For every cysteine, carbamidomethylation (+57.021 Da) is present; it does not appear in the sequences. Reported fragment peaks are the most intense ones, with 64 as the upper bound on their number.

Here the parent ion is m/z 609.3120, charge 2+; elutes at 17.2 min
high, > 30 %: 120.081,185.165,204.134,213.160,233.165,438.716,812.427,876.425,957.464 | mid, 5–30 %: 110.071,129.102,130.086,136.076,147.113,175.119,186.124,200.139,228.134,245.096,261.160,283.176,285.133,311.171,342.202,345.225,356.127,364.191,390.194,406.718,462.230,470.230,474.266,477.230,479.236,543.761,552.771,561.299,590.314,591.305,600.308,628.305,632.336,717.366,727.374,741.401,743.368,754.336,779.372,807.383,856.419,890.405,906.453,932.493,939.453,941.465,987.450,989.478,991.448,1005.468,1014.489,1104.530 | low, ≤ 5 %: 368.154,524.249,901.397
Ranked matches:
  LFTEHLSADGK (secure, 99%)
Modified residues: none; Molecular formula: C54H84N14O18; Calculated mass: 1216.6088 Da; Mass error: +0.5 ppm; Intensity explained: 44%; Cleavages seen: 9 of 10; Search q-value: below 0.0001; Measured neutral mass: 1216.609 Da; Order not shown by the fragments: A8-D9
Fragment assignments: y9 = 957.46, y2 = 204.13, a2 = 233.17, imm(F) = 120.08, y10++ = 552.77, y7 = 727.37, p-H2O++ = 600.31, y9++ = 479.24, y1-H2O = 129.10, y6 = 590.31, b2 = 261.16, y5 = 477.23, y8 = 856.42, b9 = 1014.49, y1 = 147.11, imm(H) = 110.07, b5 = 628.31, y10 = 1104.53, y7++ = 364.19, y4 = 390.19, y9-H2O++ = 470.23, y9-H2O = 939.45, y1-NH3 = 130.09, y2-H2O = 186.12, y10-H2O++ = 543.76, internal TEH = 368.15

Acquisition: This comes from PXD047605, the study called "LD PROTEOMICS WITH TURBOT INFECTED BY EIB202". Biological source: Scophthalmus maximus. Proteolysis was carried out with trypsin. The instrument was Q Exactive HF, and the fragmentation method was HCD.